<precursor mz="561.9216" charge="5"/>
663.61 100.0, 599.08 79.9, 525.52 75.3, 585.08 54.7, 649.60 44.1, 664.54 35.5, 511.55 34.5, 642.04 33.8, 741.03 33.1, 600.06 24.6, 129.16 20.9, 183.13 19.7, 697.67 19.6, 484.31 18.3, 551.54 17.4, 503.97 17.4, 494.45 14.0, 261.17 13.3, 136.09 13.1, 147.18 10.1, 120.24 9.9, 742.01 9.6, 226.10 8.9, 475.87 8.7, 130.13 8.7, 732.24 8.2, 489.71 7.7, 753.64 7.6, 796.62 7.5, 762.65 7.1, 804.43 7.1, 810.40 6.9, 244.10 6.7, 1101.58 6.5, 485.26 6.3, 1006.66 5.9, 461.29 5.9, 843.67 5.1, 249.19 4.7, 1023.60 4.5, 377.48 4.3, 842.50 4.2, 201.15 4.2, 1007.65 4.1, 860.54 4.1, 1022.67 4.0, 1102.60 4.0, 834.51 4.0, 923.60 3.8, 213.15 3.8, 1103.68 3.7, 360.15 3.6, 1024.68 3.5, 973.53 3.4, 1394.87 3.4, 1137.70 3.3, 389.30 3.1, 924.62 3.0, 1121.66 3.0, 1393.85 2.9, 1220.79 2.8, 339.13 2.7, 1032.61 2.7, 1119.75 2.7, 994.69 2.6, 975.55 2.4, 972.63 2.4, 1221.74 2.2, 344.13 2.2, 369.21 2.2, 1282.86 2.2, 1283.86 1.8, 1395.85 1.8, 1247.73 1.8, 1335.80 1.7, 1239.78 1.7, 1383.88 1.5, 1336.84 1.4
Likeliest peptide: IVRDIRPGAAFEPTYIYRLLTVNK [almost certain, 99%]
Mods: none | Calculated monoisotopic mass: 2804.5701 Da | Precursor error: +0.5 ppm | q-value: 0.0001 | Source protein: Ubiquitin carboxyl-terminal hydrolase 10 (USP10, Q14694) | Residues: 489-512 | Protein's organism: Homo sapiens | Neutral mass: 2804.572 Da | Residues the ladder does not order: I1-V2, I5-R6, P7-A10, R18-L20
Explained peaks: 147.18 y1 +K | 261.17 y2 +N | 360.15 y3 +V | 461.29 y4 +T | 843.67 y7 +RLL | 1006.66 y8 +Y | 503.97 y8(2+) | 1119.75 y9 +I | 1282.86 y10 +Y | 642.04 y10(2+) | 1383.88 y11 +T | 741.03 y12(2+) +P | 494.45 y12(3+) | 213.15 b2 +IV | 369.21 b3 +R | 484.31 b4 +D | 377.48 b6(2+) +IR | 525.52 b10(2+) | 599.08 b11(2+) +F | 663.61 b12(2+) +E | 762.65 b14(2+) +PT | 129.16 y1-H2O | 244.10 y2-NH3 | 1032.61 b10-NH3 | 732.24 y12-H2O(2+) or y12-NH3(2+) | 120.24 imm(F) | 136.09 imm(Y) | 485.26 b4 isotope | 1007.65 y8 isotope | 1283.86 y10 isotope

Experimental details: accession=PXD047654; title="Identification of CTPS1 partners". organism=Homo sapiens. The sample was digested using trypsin. Acquisition details: instrument Orbitrap Fusion, fragmentation HCD. Fragment m/z values are accurate only to about 0.5.